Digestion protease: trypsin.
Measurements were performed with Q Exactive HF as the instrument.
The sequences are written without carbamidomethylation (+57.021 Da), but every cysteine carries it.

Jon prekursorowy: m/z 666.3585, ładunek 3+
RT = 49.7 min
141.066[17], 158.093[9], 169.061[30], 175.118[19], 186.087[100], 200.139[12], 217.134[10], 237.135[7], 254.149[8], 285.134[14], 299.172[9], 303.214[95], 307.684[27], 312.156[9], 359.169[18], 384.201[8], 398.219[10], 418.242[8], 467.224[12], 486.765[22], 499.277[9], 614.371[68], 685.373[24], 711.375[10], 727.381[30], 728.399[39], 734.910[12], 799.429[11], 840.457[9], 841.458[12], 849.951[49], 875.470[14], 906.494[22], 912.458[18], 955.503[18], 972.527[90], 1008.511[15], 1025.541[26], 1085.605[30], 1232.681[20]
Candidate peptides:
* ANITEVHFLPFNPVDKR	confident
PTMs: none
Formula: C92H141N25O25
Theoretical neutral mass: 1996.0530 Da
Mass error: +0.3 ppm
Explained intensity: 82%
Backbone bonds with an ion: 14 of 16
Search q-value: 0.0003
Measured neutral mass: 1996.054 Da
Explained peaks: 186.087 is b2, 303.214 is y2, 972.527 is y8, 849.951 is y14++, 728.399 is y6, 169.061 is b2-NH3, 1085.605 is y9, 307.684 is y5++, 1025.541 is b9, 685.373 is y11++, 906.494 is y15++, 486.765 is y8++, 1232.681 is y10, 175.118 is y1, 359.169 is internal PFN, 912.458 is b8, 955.503 is y8-NH3, 1008.511 is b9-NH3, 285.134 is internal HF, 875.470 is y7, 734.910 is y12++, 467.224 is internal TEVH, 799.429 is y13++, 398.219 is internal HFL, 711.375 is y6-NH3, 299.172 is b3, 312.156 is internal PVD, 158.093 is a2, 384.201 is internal VHF, 418.242 is y3, 237.135 is internal VH